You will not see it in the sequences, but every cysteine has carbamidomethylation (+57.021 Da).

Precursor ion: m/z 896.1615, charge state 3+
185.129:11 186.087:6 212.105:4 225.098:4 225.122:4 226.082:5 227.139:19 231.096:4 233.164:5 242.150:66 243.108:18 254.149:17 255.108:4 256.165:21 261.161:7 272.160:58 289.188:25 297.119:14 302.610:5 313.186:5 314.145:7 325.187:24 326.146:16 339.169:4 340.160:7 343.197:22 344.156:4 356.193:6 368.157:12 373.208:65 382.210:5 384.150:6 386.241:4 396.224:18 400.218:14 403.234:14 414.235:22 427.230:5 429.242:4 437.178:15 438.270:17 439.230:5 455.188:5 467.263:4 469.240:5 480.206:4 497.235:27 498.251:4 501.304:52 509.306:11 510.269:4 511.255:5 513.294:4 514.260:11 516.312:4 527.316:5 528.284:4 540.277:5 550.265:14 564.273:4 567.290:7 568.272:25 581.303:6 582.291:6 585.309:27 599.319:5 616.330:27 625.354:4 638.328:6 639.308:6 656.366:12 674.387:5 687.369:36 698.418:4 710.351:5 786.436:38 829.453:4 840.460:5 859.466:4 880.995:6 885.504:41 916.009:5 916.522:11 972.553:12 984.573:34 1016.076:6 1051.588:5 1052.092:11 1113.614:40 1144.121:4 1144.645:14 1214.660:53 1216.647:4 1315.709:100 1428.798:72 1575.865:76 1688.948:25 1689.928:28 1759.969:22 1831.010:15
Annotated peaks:
y3 373.21
y4 501.30
y5 616.33
y6 687.37
y7 786.44
y8 885.50
y9 984.57
y10 1113.61
y11 1214.66
y12 1315.71
y13 1428.80
y14 1575.87
y15 1688.95
y16 1759.97
y17 1831.01
y17++ 916.01
y18++ 972.55
y19++ 1016.08
y20++ 1051.59
y22++ 1144.12
b3 272.16
b4 400.22
b5 514.26
y4-H2O++ 242.15
y11-NH3++ 599.32
b3-H2O 254.15
b4-H2O 382.21
b5-NH3 497.24
b6-H2O 567.29
b6-NH3 568.27
b7-H2O 638.33
b7-NH3 639.31
int(AL) 185.13
int(NA) 186.09
int(TE) 231.10
int(LF-CO) 233.16
int(QN) 243.11
int(IAA) 256.17
int(LF) 261.16
int(ALQ) 313.19
int(QNA) 314.15
int(AASI) 343.20
int(NAAS) 344.16
int(LQN) 356.19
int(AALF) 403.23
int(VADK) 414.24
int(ALQN) 427.23
y20++ iso1 1052.09
Candidate peptides: {"SALQNAASIAALFLTTEVVVADKPEK": "99%"}
Chemical formula: C120H200N30O39 | Theoretical neutral mass: 2685.4589 Da | Backbone bonds with an ion: 21 of 25 | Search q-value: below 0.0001

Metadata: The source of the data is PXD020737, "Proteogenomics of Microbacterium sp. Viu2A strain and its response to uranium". Source species: Microbacterium sp. Experimental condition: strain: Viu2A. Cleaved with trypsin. Acquired on Q Exactive HF.